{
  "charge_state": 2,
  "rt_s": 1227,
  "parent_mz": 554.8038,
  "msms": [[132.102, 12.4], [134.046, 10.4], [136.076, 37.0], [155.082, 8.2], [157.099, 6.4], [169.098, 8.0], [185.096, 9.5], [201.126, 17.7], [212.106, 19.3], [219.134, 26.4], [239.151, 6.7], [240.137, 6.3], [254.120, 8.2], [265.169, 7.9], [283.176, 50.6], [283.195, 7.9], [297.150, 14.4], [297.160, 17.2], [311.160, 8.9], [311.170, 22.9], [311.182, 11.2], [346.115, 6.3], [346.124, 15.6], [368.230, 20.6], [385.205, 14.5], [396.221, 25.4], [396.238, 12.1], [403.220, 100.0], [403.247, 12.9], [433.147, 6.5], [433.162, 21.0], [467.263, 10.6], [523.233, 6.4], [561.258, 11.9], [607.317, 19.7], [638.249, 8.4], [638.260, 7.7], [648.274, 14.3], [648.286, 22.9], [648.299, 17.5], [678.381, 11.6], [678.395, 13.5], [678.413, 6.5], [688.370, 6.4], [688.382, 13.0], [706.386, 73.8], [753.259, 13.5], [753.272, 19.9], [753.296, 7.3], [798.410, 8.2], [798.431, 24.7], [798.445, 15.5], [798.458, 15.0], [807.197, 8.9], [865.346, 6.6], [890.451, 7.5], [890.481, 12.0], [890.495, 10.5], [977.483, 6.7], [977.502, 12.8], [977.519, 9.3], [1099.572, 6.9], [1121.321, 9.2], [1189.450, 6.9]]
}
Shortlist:
  GPGVPAAGVPSSL - 0.99
Modified residues: none; Chemical formula: C49H81N13O16; Calculated monoisotopic mass: 1107.5924 Da; Mass error: +0.6 ppm; Intensity explained: 47%; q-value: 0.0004; Species: Homo sapiens; Measured neutral mass: 1107.593 Da
What each peak is: 132.102 -> y1 | 155.082 -> b2 | 201.126 -> y2-H2O | 212.106 -> b3 | 219.134 -> y2 | 283.176 -> a4 | 311.170 -> b4 | 385.205 -> y4-H2O | 396.221 -> internal PAAGV | 403.220 -> y4 | 607.317 -> b8 | 678.395 -> a9 | 688.382 -> b9-H2O | 706.386 -> b9 | 798.431 -> y9 | 890.481 -> b11 | 977.502 -> b12

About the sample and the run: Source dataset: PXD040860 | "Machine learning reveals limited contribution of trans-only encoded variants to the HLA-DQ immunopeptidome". The sample was prepared from Homo sapiens. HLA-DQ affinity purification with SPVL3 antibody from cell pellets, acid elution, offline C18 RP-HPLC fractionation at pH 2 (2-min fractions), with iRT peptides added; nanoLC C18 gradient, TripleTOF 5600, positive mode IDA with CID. Experimental condition: run type: fraction series; strain: IHW09090; material: HLA-homozygous B lymphoblastoid cells; medium: RPMI with 15% fetal bovine serum and sodium pyruvate; extract: HLA-DQ-bound peptides (SPVL3 antibody affinity eluate); fraction: RP-HPLC fraction 20. The experiment did not involve protease digestion of the sample. The mass spectrometer was TripleTOF 5600.